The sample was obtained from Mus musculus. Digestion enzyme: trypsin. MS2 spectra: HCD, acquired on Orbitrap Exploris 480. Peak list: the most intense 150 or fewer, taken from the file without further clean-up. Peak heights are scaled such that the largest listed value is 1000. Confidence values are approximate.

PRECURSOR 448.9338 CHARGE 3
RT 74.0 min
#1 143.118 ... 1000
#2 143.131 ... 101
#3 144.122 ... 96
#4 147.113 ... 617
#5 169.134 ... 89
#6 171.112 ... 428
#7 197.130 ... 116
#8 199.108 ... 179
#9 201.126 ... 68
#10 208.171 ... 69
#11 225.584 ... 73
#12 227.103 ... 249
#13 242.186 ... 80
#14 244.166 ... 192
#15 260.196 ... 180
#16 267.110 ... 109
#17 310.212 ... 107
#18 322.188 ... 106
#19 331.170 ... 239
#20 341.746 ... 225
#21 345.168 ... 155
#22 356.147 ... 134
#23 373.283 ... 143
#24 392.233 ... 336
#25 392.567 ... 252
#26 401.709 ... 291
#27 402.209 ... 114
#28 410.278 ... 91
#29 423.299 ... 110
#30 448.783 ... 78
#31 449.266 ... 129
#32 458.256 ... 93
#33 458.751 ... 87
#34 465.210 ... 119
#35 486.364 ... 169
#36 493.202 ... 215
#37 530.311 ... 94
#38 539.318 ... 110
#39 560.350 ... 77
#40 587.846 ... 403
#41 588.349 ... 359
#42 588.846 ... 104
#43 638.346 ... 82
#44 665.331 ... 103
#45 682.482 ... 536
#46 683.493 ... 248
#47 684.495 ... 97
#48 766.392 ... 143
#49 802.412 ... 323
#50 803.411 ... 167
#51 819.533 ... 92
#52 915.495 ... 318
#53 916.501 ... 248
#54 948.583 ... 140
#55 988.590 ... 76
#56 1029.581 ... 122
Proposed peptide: GIQFLIENGLLK
Confidence: 0.90
Elemental formula: C63H105N15O17
Calculated mass: 1343.7813 Da
Bonds covered: 5 of 11
Precursor neutral mass: 1343.780 Da
Residues the ladder does not order: G1-I2, Q3-N8
Labelled peaks: 147.11 = y(1)+; 260.20 = y(2)+; 373.28 = y(3)+; 587.85 = y(10)++; 392.23 = y(10)+++; 171.11 = b(2)+; 915.50 = b(8)+; 242.19 = y(2)-H2O+; 143.12 = a(2)+; 144.12 = a(2)+ isotope; 392.57 = y(10)+++ isotope; 588.35 = y(10)++ isotope; 588.85 = y(10)++ 2nd isotope; 916.50 = b(8)+ isotope